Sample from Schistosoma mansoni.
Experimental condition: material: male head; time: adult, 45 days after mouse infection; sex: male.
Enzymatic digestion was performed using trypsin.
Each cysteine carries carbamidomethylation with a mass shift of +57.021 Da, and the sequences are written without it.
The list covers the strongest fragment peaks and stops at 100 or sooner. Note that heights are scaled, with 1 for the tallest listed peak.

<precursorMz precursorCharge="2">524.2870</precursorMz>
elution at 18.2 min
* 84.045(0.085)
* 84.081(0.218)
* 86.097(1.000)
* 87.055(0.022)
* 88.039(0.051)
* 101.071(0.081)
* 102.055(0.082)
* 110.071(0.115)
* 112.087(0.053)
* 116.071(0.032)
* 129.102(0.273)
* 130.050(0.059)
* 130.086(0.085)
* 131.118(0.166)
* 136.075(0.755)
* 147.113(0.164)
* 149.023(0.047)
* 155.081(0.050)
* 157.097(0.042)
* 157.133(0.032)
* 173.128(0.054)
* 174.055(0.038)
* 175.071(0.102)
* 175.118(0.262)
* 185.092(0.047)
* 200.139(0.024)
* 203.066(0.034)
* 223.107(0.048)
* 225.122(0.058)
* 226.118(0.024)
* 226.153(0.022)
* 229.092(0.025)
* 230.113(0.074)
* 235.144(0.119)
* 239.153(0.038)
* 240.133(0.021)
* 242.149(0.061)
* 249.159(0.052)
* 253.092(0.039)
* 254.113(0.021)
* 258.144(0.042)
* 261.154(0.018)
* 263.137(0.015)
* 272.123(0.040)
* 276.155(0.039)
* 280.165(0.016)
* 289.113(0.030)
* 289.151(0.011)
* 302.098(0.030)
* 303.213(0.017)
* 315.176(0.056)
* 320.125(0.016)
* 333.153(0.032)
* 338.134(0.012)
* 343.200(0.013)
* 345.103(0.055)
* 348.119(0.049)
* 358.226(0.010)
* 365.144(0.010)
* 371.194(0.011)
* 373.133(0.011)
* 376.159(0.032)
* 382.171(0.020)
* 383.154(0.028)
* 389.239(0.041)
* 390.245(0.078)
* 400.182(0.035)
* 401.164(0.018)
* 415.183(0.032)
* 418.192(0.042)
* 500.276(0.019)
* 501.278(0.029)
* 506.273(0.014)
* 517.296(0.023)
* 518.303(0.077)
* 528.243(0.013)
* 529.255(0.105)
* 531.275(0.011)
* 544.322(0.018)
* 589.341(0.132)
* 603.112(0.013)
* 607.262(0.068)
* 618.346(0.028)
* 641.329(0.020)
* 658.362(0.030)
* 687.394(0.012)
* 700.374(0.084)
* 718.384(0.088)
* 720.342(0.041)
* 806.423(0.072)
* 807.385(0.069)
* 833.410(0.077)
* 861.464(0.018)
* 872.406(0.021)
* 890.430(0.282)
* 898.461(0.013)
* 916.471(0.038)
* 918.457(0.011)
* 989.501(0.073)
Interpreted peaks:
| m/z | ion |
|---|---|
| 147.113 | y1 |
| 276.155 | y2 |
| 389.239 | y3 |
| 517.296 | y4 |
| 618.346 | y5 |
| 806.423 | y7 |
| 242.149 | b2 |
| 531.275 | b5 |
| 129.102 | y1-H2O |
| 130.086 | y1-NH3 |
| 258.144 | y2-H2O |
| 916.471 | y8-H2O |
| 225.122 | b2-NH3 |
| 641.329 | b6-H2O |
| 343.200 | int TQI |
| 371.194 | int QIE |
| 418.192 | int QSTT |
| 84.045 | imm(E-H2O) |
| 84.081 | imm(K-NH3) |
| 86.097 | imm(L/I) |
| 101.071 | imm(Q) |
| 102.055 | imm(E) |
Candidate: IQSTTQIEK 99%
PTMs: none
Chemical formula: C44H78N12O17
Calculated mass: 1046.5608 Da
Precursor error: -1.3 ppm
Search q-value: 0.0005
Protein's organism: Schistosoma mansoni
Residues the ladder does not order: I1-Q2, S3-T4